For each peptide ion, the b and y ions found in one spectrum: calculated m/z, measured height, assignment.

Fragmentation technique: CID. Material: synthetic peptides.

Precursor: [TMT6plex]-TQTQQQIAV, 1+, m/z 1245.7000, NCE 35
1128.621; 709 "b8"
1057.584; 999 "b7"
944.500; 709 "b6"
816.441; 210 "b5"
688.383; 140 "b4"
560.324; 50 "b3"
459.276; 40 "b2"

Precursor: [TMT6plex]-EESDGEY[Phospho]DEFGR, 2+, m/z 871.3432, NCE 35
1567.568; 40 "b11"
1510.546; 40 "b10"
1383.474; 20 "y11"
1363.478; 80 "b9"
1254.431; 70 "y10"
1234.435; 230 "b8"
1167.399; 40 "y9"
1119.408; 40 "b7"
1052.372; 799 "y8"
995.351; 10 "y7"
876.378; 30 "b6"
747.336; 40 "b5"
692.240; 60 "y11++"
690.314; 999 "b4"
623.278; 20 "y5"
584.203; 10 "y9++"
575.287; 70 "b3"
508.251; 300 "y4"
488.255; 140 "b2"
379.209; 120 "y3"
359.213; 100 "b1"

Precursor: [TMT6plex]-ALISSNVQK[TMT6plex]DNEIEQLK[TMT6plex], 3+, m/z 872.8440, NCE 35
1574.915; 20 "y9"
1514.894; 40 "b10"
1399.867; 10 "b9"
1217.657; 130 "y8"
1158.662; 320 "y16++"
1121.128; 110 "b16++"
1102.631; 659 "y7"
1102.120; 210 "y15++"
1064.586; 190 "b15++"
1045.578; 539 "y14++"
1042.609; 100 "b8"
1002.062; 180 "y13++"
1000.557; 380 "b14++"
988.588; 180 "y6"
958.546; 110 "y12++"
936.036; 290 "b13++"
914.551; 120 "b7"
901.525; 60 "y11++"
879.494; 300 "b12++"
859.545; 150 "y5"
851.991; 120 "y10++"
815.482; 430 "b6"
814.972; 170 "b11++"
787.961; 100 "y9++"
757.951; 999 "b10++"
746.461; 270 "y4"
701.440; 90 "b5"
700.437; 170 "b9++"
617.418; 180 "y3"
614.407; 100 "b4"
527.375; 210 "b3"
489.360; 150 "y2"
414.291; 230 "b2"
376.276; 220 "y1"
301.207; 150 "b1"

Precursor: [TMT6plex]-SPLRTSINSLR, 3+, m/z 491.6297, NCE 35
1185.679; 20 "b9"
871.520; 20 "b6"
790.442; 230 "y7"
784.488; 10 "b5"
689.394; 200 "y6"
649.885; 819 "b10++"
602.362; 240 "y5"
593.343; 979 "b9++"
578.844; 300 "y10++"
549.827; 999 "b8++"
530.317; 20 "y9++"
527.339; 240 "b3"
492.806; 10 "b7++"
473.775; 200 "y8++"
436.264; 180 "b6++"
414.255; 60 "b2"
395.725; 50 "y7++"
392.748; 30 "b5++"
375.235; 539 "y3"
345.201; 50 "y6++"
342.224; 280 "b4++"
317.202; 200 "b1"
288.203; 40 "y2"
188.121; 10 "y3++"
175.119; 280 "y1"

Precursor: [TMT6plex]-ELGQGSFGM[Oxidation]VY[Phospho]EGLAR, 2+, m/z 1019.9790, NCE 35
1864.839; 60 "b15"
1793.802; 30 "b14"
1680.745; 70 "y15"
1623.696; 60 "b12"
1567.661; 90 "y14"
1494.654; 60 "b11"
1382.581; 100 "y12"
1325.560; 10 "y11"
1251.624; 80 "b10"
1238.528; 100 "y10"
1152.556; 80 "b9"
1091.459; 100 "y9"
1034.438; 20 "y8"
1005.520; 70 "b8"
948.499; 999 "b7"
887.402; 80 "y7"
840.876; 20 "y15++"
801.430; 130 "b6"
788.334; 140 "y6"
784.334; 20 "y14++"
755.823; 10 "y13++"
714.398; 90 "b5"
691.794; 10 "y12++"
657.377; 170 "b4"
619.767; 30 "y10++"
546.233; 30 "y9++"
545.304; 50 "y5"
529.318; 80 "b3"
472.297; 120 "b2"
416.262; 130 "y4"
359.240; 130 "y3"

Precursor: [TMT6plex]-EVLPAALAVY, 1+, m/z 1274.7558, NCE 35
1093.682; 999 "b9"
994.613; 839 "b8"
923.576; 549 "b7"
817.482; 20 "y8"
810.492; 370 "b6"
739.455; 180 "b5"
704.398; 50 "y7"
668.418; 30 "b4"
571.365; 450 "b3"
458.281; 140 "b2"
359.213; 30 "b1"

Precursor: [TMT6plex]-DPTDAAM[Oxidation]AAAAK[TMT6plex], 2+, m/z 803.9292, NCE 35
1262.661; 260 "y11"
1231.583; 60 "b11"
1160.546; 60 "b10"
1089.508; 60 "b9"
1064.561; 20 "y9"
1018.471; 40 "b8"
949.534; 440 "y8"
947.434; 50 "b7"
878.497; 40 "y7"
729.362; 130 "b5"
660.424; 120 "y5"
658.325; 999 "b4"
631.834; 60 "y11++"
589.387; 110 "y4"
543.298; 50 "b3"
518.350; 150 "y3"
447.313; 140 "y2"
442.250; 30 "b2"
376.276; 90 "y1"
345.197; 360 "b1"

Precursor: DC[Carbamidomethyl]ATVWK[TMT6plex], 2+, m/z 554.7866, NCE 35
833.508; 60 "y5"
762.471; 80 "y4"
733.297; 170 "b6"
661.423; 150 "y3"
562.355; 999 "y2"
547.218; 120 "b5"
497.273; 20 "y6++"
448.150; 100 "b4"
417.258; 10 "y5++"
381.739; 20 "y4++"
376.276; 310 "y1"
347.102; 40 "b3"
276.065; 30 "b2"

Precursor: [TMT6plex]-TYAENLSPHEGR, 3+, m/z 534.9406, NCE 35
1008.520; 50 "b7"
921.488; 50 "b6"
808.404; 270 "b5"
795.411; 30 "y7"
714.852; 20 "b11++"
694.361; 120 "b4"
686.341; 60 "b10++"
682.327; 230 "y6"
636.802; 20 "y11++"
621.819; 30 "b9++"
595.295; 529 "y5"
565.318; 90 "b3"
519.752; 999 "y9++"
498.242; 110 "y4"
494.281; 50 "b2"
455.230; 50 "y8++"
398.209; 30 "y7++"
361.183; 50 "y3"
341.667; 60 "y6++"
298.151; 170 "y5++"
249.625; 70 "y4++"
232.140; 40 "y2"
175.119; 20 "y1"

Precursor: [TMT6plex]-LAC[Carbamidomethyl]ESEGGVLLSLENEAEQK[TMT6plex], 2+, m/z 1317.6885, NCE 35
1932.012; 240 "y16"
1930.963; 140 "b16"
1844.980; 70 "y15"
1801.920; 70 "b15"
1715.938; 420 "y14"
1687.877; 210 "b14"
1658.916; 120 "y13"
1601.895; 100 "y12"
1558.835; 50 "b13"
1502.826; 629 "y11"
1445.751; 190 "b12"
1389.742; 470 "y10"
1358.719; 599 "b11"
1276.658; 999 "y9"
1245.635; 809 "b10"
1189.626; 310 "y8"
1132.551; 909 "b9"
1076.542; 320 "y7"
1033.482; 579 "b8"
976.461; 220 "b7"
947.500; 390 "y6"
919.439; 509 "b6"
833.457; 110 "y5"
790.397; 190 "b5"
704.414; 370 "y4"
703.365; 320 "b4"
633.377; 140 "y3"
574.322; 110 "b3"
504.334; 210 "y2"
414.291; 80 "b2"
376.276; 60 "y1"

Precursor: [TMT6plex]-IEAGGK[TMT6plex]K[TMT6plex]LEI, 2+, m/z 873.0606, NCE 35
1402.867; 220 "y9"
1273.824; 250 "y8"
1202.787; 200 "y7"
1145.766; 70 "y6"
1088.744; 30 "y5"
1014.635; 70 "b6"
807.513; 999 "b9++"
742.992; 519 "b8++"
731.486; 100 "y4"
701.937; 130 "y9++"
686.450; 410 "b7++"
657.377; 30 "b5"
637.416; 300 "y8++"
601.897; 50 "y7++"
600.355; 70 "b4"
573.387; 30 "y6++"
544.876; 30 "y5++"
543.334; 100 "b3"
507.821; 30 "b6++"
472.297; 270 "b2"
343.254; 130 "b1"

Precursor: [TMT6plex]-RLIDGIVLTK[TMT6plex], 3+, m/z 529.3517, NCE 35
996.640; 80 "b7"
897.572; 120 "b6"
859.581; 280 "y6"
802.560; 20 "y5"
784.488; 30 "b5"
727.466; 40 "b4"
689.476; 140 "y4"
612.439; 10 "b3"
605.890; 70 "b9++"
590.407; 420 "y3"
555.366; 270 "b8++"
499.355; 310 "b2"
498.824; 440 "b7++"
487.808; 10 "y7++"
477.323; 549 "y2"
449.290; 330 "b6++"
392.748; 180 "b5++"
386.271; 10 "b1"
376.276; 190 "y1"
364.237; 999 "b4++"
306.723; 20 "b3++"
295.707; 10 "y3++"
250.181; 10 "b2++"
193.639; 10 "b1++"

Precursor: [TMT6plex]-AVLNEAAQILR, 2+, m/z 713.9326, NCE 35
1252.746; 250 "b10"
1139.662; 300 "b9"
1126.658; 609 "y10"
1027.589; 999 "y9"
1026.578; 599 "b8"
914.505; 619 "y8"
898.520; 380 "b7"
827.482; 420 "b6"
800.462; 220 "y7"
756.445; 879 "b5"
671.420; 919 "y6"
627.403; 390 "b4"
600.383; 350 "y5"
563.833; 20 "y10++"
529.346; 80 "y4"
514.298; 100 "y9++"
513.360; 450 "b3"
457.756; 20 "y8++"
401.287; 140 "y3"
400.276; 689 "b2"
301.207; 500 "b1"
300.695; 40 "y5++"
288.203; 40 "y2"

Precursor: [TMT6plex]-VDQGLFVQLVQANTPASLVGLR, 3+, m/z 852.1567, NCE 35
1742.964; 41 "b14"
1641.916; 61 "b13"
1527.873; 82 "b12"
1456.836; 102 "b11"
1328.778; 428 "b10"
1325.754; 61 "y13"
1229.709; 204 "b9"
1226.685; 204 "y12"
1116.625; 163 "b8"
1113.616; 82 "y21++"
1098.627; 245 "y11"
1027.589; 387 "y10"
992.073; 163 "y19++"
988.567; 326 "b7"
913.547; 245 "y9"
907.020; 102 "y17++"
889.498; 122 "b6"
833.486; 857 "y16++"
812.499; 999 "y8"
783.952; 184 "y15++"
742.430; 286 "b5"
719.922; 41 "y14++"
715.446; 122 "y7"
663.380; 163 "y13++"
644.409; 224 "y6"
629.346; 102 "b4"
613.846; 82 "y12++"
572.324; 122 "b3"
557.377; 163 "y5"
549.817; 41 "y11++"
514.298; 41 "y10++"
457.277; 61 "y9++"
444.266; 224 "b2"
345.224; 306 "y3"
329.239; 41 "b1"
288.203; 61 "y2"